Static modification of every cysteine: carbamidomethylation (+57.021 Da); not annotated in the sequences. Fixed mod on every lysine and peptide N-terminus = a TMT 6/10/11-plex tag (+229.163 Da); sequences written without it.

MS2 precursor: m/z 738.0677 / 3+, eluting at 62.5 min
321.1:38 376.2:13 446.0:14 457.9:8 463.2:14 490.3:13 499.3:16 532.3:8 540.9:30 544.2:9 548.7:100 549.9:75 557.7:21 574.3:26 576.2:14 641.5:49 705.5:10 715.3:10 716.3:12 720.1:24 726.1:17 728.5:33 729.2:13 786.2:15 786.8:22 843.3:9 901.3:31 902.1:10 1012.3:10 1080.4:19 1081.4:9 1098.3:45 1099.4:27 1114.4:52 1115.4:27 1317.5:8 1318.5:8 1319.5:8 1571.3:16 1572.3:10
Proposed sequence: SSQPSPTTVPASDSPPAK - probable
Formula: C90[13C]8H160N22[15N]2O33
Calculated monoisotopic mass: 2211.1789 Da
Protein match: MAP7 domain-containing protein 1 (Map7d1, A2AJI0)
Neutral mass: 2211.181 Da
Residues whose order the peaks leave open: S1-Q3, P4-S5, P6-T7, T8-V9, P10-S12, P16-A17
Assignments:
b9-H2O 2+	548.7
b9	1114.4
y4	641.5
y9	1098.3
y4 2+	321.1
y5	728.5
y9-H2O 2+	540.9
b9 13C	1115.4
y9 13C	1099.4
b14 2+	786.8
b9 2+	557.7
y1	376.2
b5	716.3
y6	843.3
y3	544.2
b3	532.3
b7 2+	457.9

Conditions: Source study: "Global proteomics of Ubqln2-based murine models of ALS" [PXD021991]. Species in the dataset: Homo sapiens and Mus musculus. Sample details: material: hippocampus; tmt channels: Ubqln2 knockout and wild type littermates mixed; method: TMT10-plex SPS-MS3, Orbitrap Fusion; fraction: 11. The proteins had been digested by trypsin. Fragment ions were generated by CID. Expect fragment mass errors of up to 0.5 m/z.